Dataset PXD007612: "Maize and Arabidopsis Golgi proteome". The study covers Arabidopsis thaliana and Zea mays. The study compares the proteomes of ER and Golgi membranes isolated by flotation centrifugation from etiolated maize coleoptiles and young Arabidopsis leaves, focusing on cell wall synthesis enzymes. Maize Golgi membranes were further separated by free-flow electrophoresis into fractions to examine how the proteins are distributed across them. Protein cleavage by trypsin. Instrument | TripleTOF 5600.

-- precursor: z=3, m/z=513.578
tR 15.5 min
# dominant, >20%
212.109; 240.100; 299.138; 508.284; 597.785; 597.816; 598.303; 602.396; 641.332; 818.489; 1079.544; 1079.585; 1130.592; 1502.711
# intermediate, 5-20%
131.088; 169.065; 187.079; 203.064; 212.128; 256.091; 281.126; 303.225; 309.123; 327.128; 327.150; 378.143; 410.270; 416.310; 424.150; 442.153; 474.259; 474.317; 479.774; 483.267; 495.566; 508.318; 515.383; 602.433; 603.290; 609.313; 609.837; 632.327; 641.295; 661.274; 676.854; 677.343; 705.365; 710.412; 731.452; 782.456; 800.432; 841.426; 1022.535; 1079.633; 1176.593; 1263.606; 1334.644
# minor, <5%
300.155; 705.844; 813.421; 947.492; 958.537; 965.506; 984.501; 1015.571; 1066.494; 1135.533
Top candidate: EGASDGGM[Oxidation]SESVIRK (0.99)
Elemental formula: C60H103N19O26S
Matched intensity: 47%
Measured neutral mass: 1537.712 Da
Order not shown by the fragments: R14-K15
Fragment assignments:
  169.065 b2-H2O
  187.079 b2
  240.100 b3-H2O
  303.225 y2
  327.128 b4-H2O
  416.310 y3
  442.153 b5-H2O
  474.259 y8-H2O^2+
  483.267 y8^2+
  515.383 y4
  597.785 y11^2+
  602.396 y5
  609.313 y12-CH4SO^2+
  632.327 y12-H2O^2+
  641.295 y12^2+
  676.854 y13^2+
  705.365 y14^2+
  731.452 y6
  800.432 y7-H2O
  818.489 y7
  947.492 y8-H2O
  958.537 y9-CH4SO
  965.506 y8
  1015.571 y10-CH4SO
  1022.535 y9
  1079.544 y10
  1130.592 y11-CH4SO
  1176.593 y11-H2O
  1263.606 y12-H2O
  1334.644 y13-H2O